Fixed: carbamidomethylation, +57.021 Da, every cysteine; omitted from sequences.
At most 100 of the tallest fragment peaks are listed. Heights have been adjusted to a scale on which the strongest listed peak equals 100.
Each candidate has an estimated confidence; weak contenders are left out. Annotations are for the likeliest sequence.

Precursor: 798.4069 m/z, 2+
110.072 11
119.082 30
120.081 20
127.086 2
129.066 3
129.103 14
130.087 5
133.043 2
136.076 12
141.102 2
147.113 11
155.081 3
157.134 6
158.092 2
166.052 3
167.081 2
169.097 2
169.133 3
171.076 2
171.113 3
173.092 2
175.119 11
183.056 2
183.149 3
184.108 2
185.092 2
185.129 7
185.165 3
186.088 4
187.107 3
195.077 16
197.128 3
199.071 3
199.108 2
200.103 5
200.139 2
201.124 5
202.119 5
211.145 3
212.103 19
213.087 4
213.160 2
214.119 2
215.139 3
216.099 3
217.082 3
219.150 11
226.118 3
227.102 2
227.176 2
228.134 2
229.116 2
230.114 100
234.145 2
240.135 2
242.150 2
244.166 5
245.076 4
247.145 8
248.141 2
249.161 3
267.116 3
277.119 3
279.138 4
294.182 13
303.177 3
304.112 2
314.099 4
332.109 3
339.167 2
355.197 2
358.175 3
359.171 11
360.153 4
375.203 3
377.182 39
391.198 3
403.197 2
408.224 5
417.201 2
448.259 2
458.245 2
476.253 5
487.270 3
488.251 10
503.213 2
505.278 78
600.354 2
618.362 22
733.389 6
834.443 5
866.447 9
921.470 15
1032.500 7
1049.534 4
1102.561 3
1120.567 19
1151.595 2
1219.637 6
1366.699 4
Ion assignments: 147.113 = y1; 294.182 = y2; 408.224 = y3; 505.278 = y4; 618.362 = y5; 733.389 = y6; 834.443 = y7; 921.470 = y8; 1049.534 = y9; 1120.567 = y10; 1219.637 = y11; 1366.699 = y12; 230.114 = b2; 377.182 = b3; 476.253 = b4; 129.103 = y1-H2O; 130.087 = y1-NH3; 391.198 = y3-NH3; 487.270 = y4-H2O; 488.251 = y4-NH3; 1032.500 = y9-NH3; 1102.561 = y10-H2O; 212.103 = b2-H2O; 213.087 = b2-NH3; 359.171 = b3-H2O; 360.153 = b3-NH3; 458.245 = b4-H2O; 202.119 = a2; 448.259 = a4; 171.113 = int VA; 183.149 = int LP-CO; 199.071 = int TD-H2O; 200.103 = int AQ; 211.145 = int LP; 216.099 = int QS; 217.082 = int TD; 219.150 = int FV-CO; 247.145 = int FV; 304.112 = int STD; 375.203 = int QFV; 417.201 = int STDL; 120.081 = imm(F)
Best match: TQFVAQSTDLPNFK - 0.99
Modifications: none | Chemical formula: C72H110N18O23 | Calculated monoisotopic mass: 1594.7991 Da | Share of listed intensity explained: 68% | Bond coverage: 12 of 13 | Residues the ladder does not order: T1-Q2

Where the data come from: The study's record names Spodoptera frugiperda and Trichoplusia ni. Sample conditions: strain: Sf21; material: cells; extract: tryptic peptides, high pH reversed-phase prefractionated; method: MaxQuant Andromeda peak list, HCD FTMS. Proteins were digested with trypsin. Peaks come from MaxQuant's processed lists, in which most multiply charged fragments are given as 1+.